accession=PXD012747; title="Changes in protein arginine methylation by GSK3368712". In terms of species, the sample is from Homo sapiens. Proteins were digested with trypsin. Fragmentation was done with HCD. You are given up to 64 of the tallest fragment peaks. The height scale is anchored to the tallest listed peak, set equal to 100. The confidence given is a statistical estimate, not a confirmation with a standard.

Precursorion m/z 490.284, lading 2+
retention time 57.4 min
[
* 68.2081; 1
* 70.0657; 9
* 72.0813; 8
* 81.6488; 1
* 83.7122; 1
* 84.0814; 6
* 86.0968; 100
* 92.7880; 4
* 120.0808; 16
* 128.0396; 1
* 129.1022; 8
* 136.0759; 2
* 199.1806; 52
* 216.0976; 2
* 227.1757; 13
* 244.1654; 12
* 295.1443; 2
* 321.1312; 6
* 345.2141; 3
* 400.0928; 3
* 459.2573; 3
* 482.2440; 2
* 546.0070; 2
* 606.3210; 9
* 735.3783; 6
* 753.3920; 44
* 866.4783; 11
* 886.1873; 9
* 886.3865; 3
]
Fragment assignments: 244.1654: y2 | 345.2141: y3 | 459.2573: y4 | 606.3210: y5 | 753.3920: y6 | 866.4783: y7 | 227.1757: b2 | 129.1022: y1-H2O | 735.3783: y6-H2O | 199.1806: a2 | 216.0976: int. NT | 295.1443: int. FF | 70.0657: immonium P | 84.0814: immonium K-NH3 | 86.0968: immonium L/I | 120.0808: immonium F
Plausible peptides:
1. ILFFNTPK, probability 0.99
Formula: C49H74N10O11; Matched intensity: 87%; Cleavages seen: 6 of 7; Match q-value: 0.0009; Species: Homo sapiens